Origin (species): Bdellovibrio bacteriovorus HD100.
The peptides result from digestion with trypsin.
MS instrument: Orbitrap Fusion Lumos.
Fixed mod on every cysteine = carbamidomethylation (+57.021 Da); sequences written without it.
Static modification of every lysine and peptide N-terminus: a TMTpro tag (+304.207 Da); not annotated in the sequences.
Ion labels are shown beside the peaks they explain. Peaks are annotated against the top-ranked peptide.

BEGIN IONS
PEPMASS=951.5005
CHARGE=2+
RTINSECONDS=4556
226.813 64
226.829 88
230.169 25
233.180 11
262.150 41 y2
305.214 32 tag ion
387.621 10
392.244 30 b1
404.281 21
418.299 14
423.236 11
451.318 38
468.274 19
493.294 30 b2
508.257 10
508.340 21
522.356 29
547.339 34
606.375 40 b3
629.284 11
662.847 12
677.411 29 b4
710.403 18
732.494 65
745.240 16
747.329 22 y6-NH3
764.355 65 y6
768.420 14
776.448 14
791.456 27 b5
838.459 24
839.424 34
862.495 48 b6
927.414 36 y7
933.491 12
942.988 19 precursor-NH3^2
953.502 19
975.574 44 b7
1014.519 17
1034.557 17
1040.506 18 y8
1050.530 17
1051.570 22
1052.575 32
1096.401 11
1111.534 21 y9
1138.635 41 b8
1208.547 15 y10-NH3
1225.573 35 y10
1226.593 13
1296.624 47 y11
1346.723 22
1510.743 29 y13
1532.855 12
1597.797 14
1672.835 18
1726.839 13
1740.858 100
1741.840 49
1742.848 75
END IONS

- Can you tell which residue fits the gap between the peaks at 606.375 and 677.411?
  Gap: 71.036 | Match: alanine (A) | Residue mass: 71.037

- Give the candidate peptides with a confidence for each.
  * STIANAIYPFEESR (confidence 0.99)

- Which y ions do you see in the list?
  y2, y6, y7, y8, y9, y10, y11 and y13.

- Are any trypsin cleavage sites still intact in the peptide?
  No.

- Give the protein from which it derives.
  Uncharacterized protein (Bd3023, Q6MIX2), residues 99 to 112.

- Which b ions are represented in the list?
  b1, b2, b3, b4, b5, b6, b7 and b8.